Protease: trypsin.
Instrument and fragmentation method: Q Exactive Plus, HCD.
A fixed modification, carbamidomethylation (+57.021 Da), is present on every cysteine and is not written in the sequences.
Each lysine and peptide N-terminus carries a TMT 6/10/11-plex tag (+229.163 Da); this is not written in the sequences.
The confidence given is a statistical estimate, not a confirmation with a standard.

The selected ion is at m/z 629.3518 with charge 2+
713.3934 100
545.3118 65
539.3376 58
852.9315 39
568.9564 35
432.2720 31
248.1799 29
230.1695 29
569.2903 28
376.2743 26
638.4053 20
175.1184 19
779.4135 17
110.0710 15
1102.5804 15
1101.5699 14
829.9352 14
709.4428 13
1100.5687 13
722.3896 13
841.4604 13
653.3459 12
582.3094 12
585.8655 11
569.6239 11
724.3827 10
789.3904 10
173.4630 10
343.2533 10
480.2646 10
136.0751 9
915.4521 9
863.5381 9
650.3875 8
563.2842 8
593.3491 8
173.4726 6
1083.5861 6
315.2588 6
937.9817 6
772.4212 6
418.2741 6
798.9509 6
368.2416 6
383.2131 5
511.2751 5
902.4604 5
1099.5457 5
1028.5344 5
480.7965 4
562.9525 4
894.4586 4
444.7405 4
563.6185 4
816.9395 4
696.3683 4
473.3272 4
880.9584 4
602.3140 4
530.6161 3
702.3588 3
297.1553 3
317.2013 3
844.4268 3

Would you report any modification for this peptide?
No modifications to list.

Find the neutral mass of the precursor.
Evaluating 2 × (m/z − 1.00728) gives 1256.689 Da.

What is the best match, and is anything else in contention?
1) LSDPAQIER: very likely, 90%
2) LSDPQAIER: long shot, 10%

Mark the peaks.
545.31 b3
230.17 whole tag
175.12 y1
841.46 b6
343.25 b1
915.45 y8
1083.59 b8
315.26 a1
696.37 y6-NH3
297.16 internal-PAQ

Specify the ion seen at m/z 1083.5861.
The signal at m/z 1083.5861 corresponds to b8, namely the first 8 residues (LSDPAQIE), charge 1+.

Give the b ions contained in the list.
b1, b3, b6 and b8.

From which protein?
AP-1 complex subunit gamma (CTHT_0067850, G0SGW9, Chaetomium thermophilum), residues 544 to 552.

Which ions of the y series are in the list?
y1 and y8.